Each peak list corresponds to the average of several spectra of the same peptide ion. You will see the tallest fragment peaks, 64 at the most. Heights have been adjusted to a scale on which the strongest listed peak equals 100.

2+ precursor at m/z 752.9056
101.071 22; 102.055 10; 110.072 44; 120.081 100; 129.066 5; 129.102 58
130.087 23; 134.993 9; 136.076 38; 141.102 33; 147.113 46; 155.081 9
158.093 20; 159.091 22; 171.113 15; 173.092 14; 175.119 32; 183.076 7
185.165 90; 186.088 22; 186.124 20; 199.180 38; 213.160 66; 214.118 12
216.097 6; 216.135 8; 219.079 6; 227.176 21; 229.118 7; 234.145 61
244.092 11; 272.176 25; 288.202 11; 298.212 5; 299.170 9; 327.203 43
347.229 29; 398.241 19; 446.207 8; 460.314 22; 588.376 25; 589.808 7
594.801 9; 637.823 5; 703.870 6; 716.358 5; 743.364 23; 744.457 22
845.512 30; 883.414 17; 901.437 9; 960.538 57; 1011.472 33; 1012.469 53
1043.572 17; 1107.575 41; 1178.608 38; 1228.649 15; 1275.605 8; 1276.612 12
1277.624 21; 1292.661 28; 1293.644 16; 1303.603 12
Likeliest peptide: VLNAM(+15.99)DTGVQLLSK (almost certain)
PTMs: oxidation on M5; Chemical formula: C64H113N17O22S; Matched intensity: 59%
Labelled peaks:
m/z 101.071: imm Q
m/z 129.102: y1-18
m/z 130.087: y1-17
m/z 147.113: y1
m/z 158.093: NA-28 internal
m/z 185.165: a2
m/z 186.088: NA internal
m/z 199.180: LL-28 internal
m/z 213.160: b2
m/z 216.135: y2-18
m/z 219.079: AM(+15.99) internal
m/z 227.176: LL internal
m/z 234.145: y2
m/z 299.170: LNA internal
m/z 327.203: b3
m/z 347.229: y3
m/z 398.241: b4
m/z 446.207: LNAM(+15.99) internal
m/z 460.314: y4
m/z 588.376: y5
m/z 589.808: y11(2+)
m/z 637.823: y12-18(2+)
m/z 744.457: y7
m/z 845.512: y8
m/z 960.538: y9
m/z 1043.572: y10-64
m/z 1107.575: y10
m/z 1178.608: y11
m/z 1228.649: y12-64
m/z 1292.661: y12
m/z 1293.644: y12 iso1

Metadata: The sample originates from Escherichia coli. The data were collected using HCD fragmentation.